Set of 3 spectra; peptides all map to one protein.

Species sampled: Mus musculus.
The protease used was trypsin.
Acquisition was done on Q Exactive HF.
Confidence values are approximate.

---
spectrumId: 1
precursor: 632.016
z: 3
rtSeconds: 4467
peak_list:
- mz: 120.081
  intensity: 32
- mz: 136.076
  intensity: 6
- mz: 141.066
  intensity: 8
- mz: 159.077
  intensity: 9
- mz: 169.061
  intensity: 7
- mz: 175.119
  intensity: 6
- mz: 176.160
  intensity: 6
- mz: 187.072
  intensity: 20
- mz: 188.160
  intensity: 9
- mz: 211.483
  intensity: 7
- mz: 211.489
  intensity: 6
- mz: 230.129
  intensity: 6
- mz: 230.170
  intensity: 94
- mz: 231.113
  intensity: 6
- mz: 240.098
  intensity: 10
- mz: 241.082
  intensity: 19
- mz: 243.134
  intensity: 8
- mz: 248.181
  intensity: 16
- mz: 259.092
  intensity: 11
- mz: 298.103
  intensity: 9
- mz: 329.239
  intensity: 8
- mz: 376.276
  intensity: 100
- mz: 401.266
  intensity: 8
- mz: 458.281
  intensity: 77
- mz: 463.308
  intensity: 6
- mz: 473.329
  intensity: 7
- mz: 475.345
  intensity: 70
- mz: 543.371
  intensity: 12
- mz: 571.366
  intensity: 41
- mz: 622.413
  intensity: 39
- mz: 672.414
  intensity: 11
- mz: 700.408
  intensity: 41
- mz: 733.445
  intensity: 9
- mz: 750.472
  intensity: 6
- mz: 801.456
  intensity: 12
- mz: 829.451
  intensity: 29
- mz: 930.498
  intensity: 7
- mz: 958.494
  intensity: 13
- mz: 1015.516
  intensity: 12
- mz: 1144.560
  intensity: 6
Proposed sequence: (tmt)-K(succ)LEEEGEQFVK(tmt) (prob. 90%)
Fragment ions:
120.081 imm(F)
159.077 internal-EG-CO
169.061 internal-EG-H2O
187.072 internal-EG
230.170 tag ion
241.082 internal-EE-H2O
243.134 internal-LE
259.092 internal-EE
376.276 y1
458.281 b1
475.345 y2
543.371 a2
571.366 b2
622.413 y3
672.414 a3
700.408 b3
733.445 y4-NH3
750.472 y4
801.456 a4
829.451 b4
930.498 a5
958.494 b5
1015.516 b6
1144.560 b7

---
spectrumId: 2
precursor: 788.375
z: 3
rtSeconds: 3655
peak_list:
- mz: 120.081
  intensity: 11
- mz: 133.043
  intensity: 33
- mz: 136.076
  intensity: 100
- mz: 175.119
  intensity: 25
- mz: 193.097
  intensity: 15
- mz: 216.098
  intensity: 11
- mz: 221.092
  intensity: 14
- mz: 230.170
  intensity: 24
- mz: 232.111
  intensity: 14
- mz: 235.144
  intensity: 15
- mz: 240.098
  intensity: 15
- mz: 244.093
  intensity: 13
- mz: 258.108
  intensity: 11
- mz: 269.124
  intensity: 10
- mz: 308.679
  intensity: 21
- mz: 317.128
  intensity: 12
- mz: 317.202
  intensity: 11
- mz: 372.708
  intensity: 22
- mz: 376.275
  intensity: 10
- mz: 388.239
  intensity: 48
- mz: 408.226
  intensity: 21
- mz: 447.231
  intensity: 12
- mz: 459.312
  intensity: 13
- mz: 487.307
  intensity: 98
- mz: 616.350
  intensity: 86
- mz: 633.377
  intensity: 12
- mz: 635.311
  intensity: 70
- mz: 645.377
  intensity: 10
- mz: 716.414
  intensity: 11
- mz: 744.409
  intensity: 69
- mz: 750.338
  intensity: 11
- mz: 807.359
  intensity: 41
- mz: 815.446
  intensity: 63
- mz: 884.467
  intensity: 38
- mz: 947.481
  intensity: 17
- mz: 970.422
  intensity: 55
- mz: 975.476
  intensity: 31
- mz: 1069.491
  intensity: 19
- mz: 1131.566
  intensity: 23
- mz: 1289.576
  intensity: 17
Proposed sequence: (tmt)-SAVEQAC(cam)VGYVYGDSTSGQR (prob. 99%)
Fragment ions:
133.043 imm(C(cam))
136.076 imm(Y)
175.119 y1
193.097 internal-GY-CO
221.092 internal-GY
230.170 tag ion
240.098 internal-EQ-H2O
258.108 internal-EQ
317.128 internal-C(cam)VG
317.202 b1
388.239 b2
447.231 y4
459.312 a3
487.307 b3
616.350 b4
635.311 y6
716.414 a5
744.409 b5
750.338 y7
807.359 y8
815.446 b6
947.481 a7
970.422 y9
975.476 b7
1069.491 y10
1131.566 b9
1289.576 y12

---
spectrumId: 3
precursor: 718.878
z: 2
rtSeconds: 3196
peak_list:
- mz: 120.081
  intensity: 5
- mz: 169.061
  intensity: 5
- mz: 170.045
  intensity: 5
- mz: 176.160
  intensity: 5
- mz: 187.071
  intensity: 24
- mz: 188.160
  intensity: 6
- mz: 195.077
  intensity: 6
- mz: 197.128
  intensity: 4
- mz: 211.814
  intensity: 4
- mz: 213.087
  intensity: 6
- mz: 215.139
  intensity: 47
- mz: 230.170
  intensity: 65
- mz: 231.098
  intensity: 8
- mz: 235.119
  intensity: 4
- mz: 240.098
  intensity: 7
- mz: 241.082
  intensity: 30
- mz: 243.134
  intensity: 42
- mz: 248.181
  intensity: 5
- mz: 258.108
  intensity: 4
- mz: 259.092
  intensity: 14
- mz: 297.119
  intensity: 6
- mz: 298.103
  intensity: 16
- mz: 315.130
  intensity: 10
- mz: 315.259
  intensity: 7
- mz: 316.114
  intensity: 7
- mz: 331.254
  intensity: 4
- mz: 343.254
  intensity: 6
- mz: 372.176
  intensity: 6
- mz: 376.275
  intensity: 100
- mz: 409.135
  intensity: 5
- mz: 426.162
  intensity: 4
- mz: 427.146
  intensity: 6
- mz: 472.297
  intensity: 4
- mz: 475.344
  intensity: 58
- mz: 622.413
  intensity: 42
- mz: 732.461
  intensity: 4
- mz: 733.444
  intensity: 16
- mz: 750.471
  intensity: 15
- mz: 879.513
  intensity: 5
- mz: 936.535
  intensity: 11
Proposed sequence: LEEEGEQFVK(tmt) (prob. 99%)
Fragment ions:
120.081 imm(F)
169.061 internal-EG-H2O
187.071 internal-EG
215.139 a2
230.170 tag ion
231.098 internal-EE-CO
240.098 internal-EQ-H2O
241.082 internal-EE-H2O
243.134 b2
258.108 internal-EQ
259.092 internal-EE
297.119 internal-GEQ-H2O
298.103 internal-EEG-H2O
315.130 internal-GEQ
316.114 internal-EEG
372.176 b3
376.275 y1
475.344 y2
622.413 y3
732.461 y4-H2O
733.444 y4-NH3
750.471 y4
879.513 y5
936.535 y6

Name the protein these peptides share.
Sterol carrier protein 2 (Scp2, P32020).

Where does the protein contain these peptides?
SAVEQACVGYVYGDSTSGQR (55-74), KLEEEGEQFVK (443-453), LEEEGEQFVK (444-453).

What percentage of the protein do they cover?
The protein has 547 residues and they cover 31 of them (6%).